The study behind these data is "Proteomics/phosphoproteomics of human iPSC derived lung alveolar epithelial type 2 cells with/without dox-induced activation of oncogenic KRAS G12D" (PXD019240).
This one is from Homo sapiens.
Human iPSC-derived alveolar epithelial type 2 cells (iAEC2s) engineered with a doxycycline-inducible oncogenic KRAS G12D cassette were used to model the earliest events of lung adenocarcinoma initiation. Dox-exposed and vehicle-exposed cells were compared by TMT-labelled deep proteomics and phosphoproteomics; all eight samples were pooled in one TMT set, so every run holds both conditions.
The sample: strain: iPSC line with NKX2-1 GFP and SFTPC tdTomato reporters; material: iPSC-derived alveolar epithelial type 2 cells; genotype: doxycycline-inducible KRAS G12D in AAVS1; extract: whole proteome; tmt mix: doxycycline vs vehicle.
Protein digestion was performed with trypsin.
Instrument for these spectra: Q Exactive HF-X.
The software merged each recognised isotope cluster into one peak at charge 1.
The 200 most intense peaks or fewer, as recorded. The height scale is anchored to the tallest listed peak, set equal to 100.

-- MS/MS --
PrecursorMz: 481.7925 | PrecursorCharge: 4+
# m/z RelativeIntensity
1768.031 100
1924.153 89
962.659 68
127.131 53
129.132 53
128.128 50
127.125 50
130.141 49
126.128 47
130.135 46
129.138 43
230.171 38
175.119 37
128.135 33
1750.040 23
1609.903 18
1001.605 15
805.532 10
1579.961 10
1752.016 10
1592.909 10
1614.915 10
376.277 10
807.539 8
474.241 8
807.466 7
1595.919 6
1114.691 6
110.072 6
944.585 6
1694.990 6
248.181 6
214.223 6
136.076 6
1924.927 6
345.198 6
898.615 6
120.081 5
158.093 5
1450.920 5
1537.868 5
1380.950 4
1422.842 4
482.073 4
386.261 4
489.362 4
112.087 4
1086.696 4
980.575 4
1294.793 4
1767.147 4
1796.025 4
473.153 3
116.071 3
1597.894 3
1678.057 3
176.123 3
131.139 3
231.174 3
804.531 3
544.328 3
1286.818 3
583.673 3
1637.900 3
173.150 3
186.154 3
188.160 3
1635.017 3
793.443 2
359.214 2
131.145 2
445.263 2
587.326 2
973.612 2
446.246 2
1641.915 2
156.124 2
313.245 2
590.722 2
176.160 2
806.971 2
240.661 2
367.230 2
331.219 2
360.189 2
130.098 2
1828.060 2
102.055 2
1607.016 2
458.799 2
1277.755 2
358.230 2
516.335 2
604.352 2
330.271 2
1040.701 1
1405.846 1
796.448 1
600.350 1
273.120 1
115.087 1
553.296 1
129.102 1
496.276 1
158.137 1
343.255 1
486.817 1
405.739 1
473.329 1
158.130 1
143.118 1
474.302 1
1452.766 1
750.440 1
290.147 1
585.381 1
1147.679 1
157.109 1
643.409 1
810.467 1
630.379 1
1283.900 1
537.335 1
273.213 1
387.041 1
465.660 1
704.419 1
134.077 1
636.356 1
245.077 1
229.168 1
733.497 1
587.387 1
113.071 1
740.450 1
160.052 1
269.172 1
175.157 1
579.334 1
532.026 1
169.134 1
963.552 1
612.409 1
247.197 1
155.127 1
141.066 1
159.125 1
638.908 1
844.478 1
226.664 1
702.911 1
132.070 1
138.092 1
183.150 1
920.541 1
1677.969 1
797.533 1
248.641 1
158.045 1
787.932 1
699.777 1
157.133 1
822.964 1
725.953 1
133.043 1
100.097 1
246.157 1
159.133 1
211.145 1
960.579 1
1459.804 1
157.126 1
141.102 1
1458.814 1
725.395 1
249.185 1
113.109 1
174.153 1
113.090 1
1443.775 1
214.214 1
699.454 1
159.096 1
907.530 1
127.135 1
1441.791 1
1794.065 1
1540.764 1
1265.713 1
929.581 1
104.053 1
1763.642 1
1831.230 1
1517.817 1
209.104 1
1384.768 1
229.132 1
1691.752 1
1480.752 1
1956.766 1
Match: [TMT6plex]-DELK[TMT6plex]GIYK[TMT6plex]DR (confident)
Modifications: a TMT 6/10/11-plex tag on the N-terminus, a TMT 6/10/11-plex tag on K4 and a TMT 6/10/11-plex tag on K8
Molecular formula: C78[13C]12H149N18[15N]3O24
Error: +0.6 ppm
Explained intensity: 61%
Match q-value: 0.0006
Taxon: Homo sapiens
Peak annotations:
102.055  E immonium
112.087  R-NH3 immonium
113.090  R-NH3 immonium 13C
126.128  reporter ion
127.125  reporter ion
127.131  reporter ion
127.135  reporter ion
128.128  reporter ion
128.135  reporter ion
129.132  reporter ion
129.138  reporter ion
130.135  reporter ion
130.141  reporter ion
131.139  reporter ion
131.145  reporter ion
136.076  Y immonium
157.109  y(1)-H2O+
158.093  y(1)-NH3+
159.096  y(1)-NH3+ 13C
175.119  y(1)+
176.123  y(1)+ 13C
230.171  intact tag
231.174  intact tag 13C
273.120  y(2)-NH3+
290.147  y(2)+
345.198  b(1)+
405.739  y(4)++
446.246  a(2)+
474.241  b(2)+
587.326  b(3)+
630.379  y(3)-NH3+
636.356  int(YK[TMT6plex]D)
793.443  y(4)-NH3+
810.467  y(4)+
944.585  b(4)+
963.552  y(6)-NH3+
973.612  a(5)+
980.575  y(6)+
1001.605  b(5)+
1086.696  a(6)+
1114.691  b(6)+
1277.755  b(7)+
1450.920  y(8)+
1579.961  y(9)+
1607.016  a(8)+
1635.017  b(8)+
1750.040  b(9)+
1924.153  parent+